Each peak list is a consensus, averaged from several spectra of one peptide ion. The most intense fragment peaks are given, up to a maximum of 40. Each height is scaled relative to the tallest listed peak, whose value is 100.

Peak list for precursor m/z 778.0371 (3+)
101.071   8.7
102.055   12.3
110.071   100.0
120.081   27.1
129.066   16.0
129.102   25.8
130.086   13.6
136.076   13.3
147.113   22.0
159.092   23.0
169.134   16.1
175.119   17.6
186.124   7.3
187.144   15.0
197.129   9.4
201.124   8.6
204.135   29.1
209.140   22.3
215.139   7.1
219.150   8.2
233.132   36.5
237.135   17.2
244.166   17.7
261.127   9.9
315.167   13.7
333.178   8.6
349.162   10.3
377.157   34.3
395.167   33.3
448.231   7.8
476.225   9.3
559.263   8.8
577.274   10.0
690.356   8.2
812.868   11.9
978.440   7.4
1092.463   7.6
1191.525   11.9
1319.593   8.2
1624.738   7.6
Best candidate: EQHVTIPAHQVNAEFFEEGK and a sodium ion in place of a proton (+21.982 Da), position not fixed by the fragments
ID confidence: 90%
Source protein: Glutamine synthetase (glnA, P0A9C5); Position in protein: 29-48; Species: Escherichia coli
Identified fragments: 101.071 (Imm-Q) | 102.055 (a1) | 110.071 (Imm-H) | 120.081 (Imm-F) | 129.102 (y1-18) | 130.086 (y1-17) | 147.113 (y1) | 186.124 (y2-18) | 187.144 (int. TI-28) | 197.129 (int. TI-18) | 201.124 (int. VT) | 204.135 (y2) | 209.140 (int. HV-28) | 215.139 (int. TI) | 237.135 (int. HV) | 315.167 (y3-18) | 333.178 (y3) | 377.157 (b3-18) | 395.167 (b3) | 476.225 (b4-18) | 577.274 (b5-18) | 690.356 (b6-18) | 812.868 (y14^2+) | 1092.463 (y9) | 1191.525 (y10) | 1319.593 (y11) | 1624.738 (y14)

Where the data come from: Organism: Escherichia coli. For these spectra the fragmentation method was HCD.